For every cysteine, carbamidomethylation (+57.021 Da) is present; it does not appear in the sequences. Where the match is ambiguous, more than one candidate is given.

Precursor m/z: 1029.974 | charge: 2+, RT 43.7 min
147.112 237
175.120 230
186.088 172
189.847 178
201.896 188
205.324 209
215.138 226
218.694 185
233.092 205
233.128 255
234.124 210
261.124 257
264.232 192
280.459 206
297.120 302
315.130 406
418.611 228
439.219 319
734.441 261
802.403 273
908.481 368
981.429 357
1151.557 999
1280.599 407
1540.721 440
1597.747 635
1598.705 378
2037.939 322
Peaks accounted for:
y10: 1151.557
y14: 1597.747
y13: 1540.721
y11: 1280.599
b3: 315.130
y7: 908.481
y3: 439.219
b3-H2O: 297.120
internal PY: 261.124
internal PY-CO: 233.128
y1: 147.112
internal AN: 186.088
Best candidate: EANFGPYEGADLNELYEK 90%
Elemental formula: C92H131N21O33
Calculated mass: 2057.9218 Da
Intensity explained: 55%
Cleavages seen: 8 of 17
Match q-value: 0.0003
Source protein: Phosphoglycerate mutase family protein (ANACAC_00934, B0MBZ1)
Residues: 77-94
Neutral mass: 2057.933 Da

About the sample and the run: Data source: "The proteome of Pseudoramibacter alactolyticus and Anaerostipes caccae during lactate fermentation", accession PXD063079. Species listed for the study: Anaerostipes caccae and Pseudoramibacter alactolyticus. The sample: material: cells; time: mid-exponential phase. The proteins underwent trypsin digestion. MS instrument: Q Exactive | fragmentation: HCD.